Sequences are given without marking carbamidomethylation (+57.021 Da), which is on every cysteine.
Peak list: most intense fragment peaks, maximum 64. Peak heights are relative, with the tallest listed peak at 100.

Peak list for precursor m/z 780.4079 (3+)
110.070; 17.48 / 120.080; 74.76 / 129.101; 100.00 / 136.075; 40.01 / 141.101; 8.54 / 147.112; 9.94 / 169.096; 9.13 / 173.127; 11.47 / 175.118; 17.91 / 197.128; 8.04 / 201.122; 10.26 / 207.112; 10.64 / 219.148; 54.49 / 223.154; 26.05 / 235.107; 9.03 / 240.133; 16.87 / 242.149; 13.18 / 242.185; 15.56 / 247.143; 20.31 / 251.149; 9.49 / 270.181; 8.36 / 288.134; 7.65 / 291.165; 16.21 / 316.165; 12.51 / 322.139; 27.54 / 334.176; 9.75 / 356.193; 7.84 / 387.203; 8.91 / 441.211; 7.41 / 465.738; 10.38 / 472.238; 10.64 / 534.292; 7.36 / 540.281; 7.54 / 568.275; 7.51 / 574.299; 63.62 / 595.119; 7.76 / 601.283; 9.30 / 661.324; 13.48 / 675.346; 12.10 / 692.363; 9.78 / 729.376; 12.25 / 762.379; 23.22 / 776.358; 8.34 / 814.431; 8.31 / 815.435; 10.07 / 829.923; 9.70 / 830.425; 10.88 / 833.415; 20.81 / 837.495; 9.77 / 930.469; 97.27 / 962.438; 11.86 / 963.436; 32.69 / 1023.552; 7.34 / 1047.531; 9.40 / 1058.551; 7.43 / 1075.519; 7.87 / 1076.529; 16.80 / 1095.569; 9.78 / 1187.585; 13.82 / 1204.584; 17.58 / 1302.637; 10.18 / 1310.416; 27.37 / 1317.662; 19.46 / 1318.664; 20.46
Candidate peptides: {"VFSAYIKEVDEKPASTPWGSK": "fairly high, 90%"}
Molecular formula: C108H163N25O33
Monoisotopic mass: 2338.1845 Da
Explained intensity: 61%
Bond coverage: 13 of 20
Protein's organism: Homo sapiens
Order not fixed by the main ion series: V1-F2, A4-Y5, K7-V9, D10-E11, P17-W18, G19-S20
Fragment annotation: 120.080 is imm. F; 129.101 is y1-H2O+; 136.075 is imm. Y; 141.101 is internal PA-CO; 147.112 is y1+; 169.096 is internal PA; 207.112 is internal FS-CO; 219.148 is a2+; 235.107 is internal FS; 247.143 is b2+; 291.165 is y3+; 316.165 is b3-H2O+; 322.139 is internal SAY; 334.176 is b3+; 387.203 is b4-H2O+; 465.738 is y9++; 472.238 is internal KEVD; 534.292 is internal YIKE; 540.281 is a5+; 568.275 is b5+; 574.299 is y5+; 675.346 is y6+; 762.379 is y7+; 829.923 is y15++; 830.425 is y15++ M+1; 833.415 is y8+; 930.469 is y9+; 1058.551 is y10+; 1302.637 is y12+
Further peaks fit a co-eluting peptide: IKLQIWDTAGQER (2+), giving 175.118 is y1+; 242.185 is b2+; 661.324 is y6+; 776.358 is y7+; 962.438 is y8+; 1075.519 is y9+

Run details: Sample origin: Homo sapiens. Experimental condition: strain: HEK293T; material: cells; genotype: overexpression of Flag-tagged Amuc_2172; treatment: bait: Flag-Amuc_2172; extract: anti-Flag immunoprecipitation. Proteolysis was carried out with trypsin. Run on Orbitrap Fusion Lumos, fragmented with HCD.